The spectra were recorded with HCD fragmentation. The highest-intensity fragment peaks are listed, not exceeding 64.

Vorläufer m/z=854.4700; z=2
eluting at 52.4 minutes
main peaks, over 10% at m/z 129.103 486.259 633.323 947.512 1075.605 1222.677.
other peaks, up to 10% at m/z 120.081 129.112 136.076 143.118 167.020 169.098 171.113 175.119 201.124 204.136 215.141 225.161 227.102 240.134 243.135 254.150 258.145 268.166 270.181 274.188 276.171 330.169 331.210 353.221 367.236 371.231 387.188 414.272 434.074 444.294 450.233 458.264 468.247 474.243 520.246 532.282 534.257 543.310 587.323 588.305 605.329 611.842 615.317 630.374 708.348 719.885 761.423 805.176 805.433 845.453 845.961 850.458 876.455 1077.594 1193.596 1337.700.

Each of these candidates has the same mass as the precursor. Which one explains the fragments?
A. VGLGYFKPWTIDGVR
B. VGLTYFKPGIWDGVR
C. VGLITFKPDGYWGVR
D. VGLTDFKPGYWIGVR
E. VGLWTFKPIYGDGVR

Answer: D
Matching the b and y ions to the spectrum gives 5 for A, 8 for B, 5 for C, 17 for D and 6 for E.

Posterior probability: 99%
Peak assignments: {"immonium F": 120.081, "a2": 129.103, "immonium Y": 136.076, "int. GL-28": 143.118, "int. GL": 171.113, "y1": 175.119, "int. LT": 215.141, "b3": 270.181, "y2": 274.188, "int. FK": 276.171, "int. LTD": 330.169, "y3": 331.210, "b4-18": 353.221, "b4": 371.231, "int. GLTD": 387.188, "y4": 444.294, "a5": 458.264, "b5-18": 468.247, "b5": 486.259, "a6": 605.329, "y10^2": 611.842, "b6-18": 615.317, "y5": 630.374, "b6": 633.323, "y12^2": 719.885, "b7": 761.423, "precursor-18^2": 845.453, "precursor-17^2": 845.961, "y7": 850.458, "y8": 947.512, "y9": 1075.605, "y10": 1222.677, "y11": 1337.700}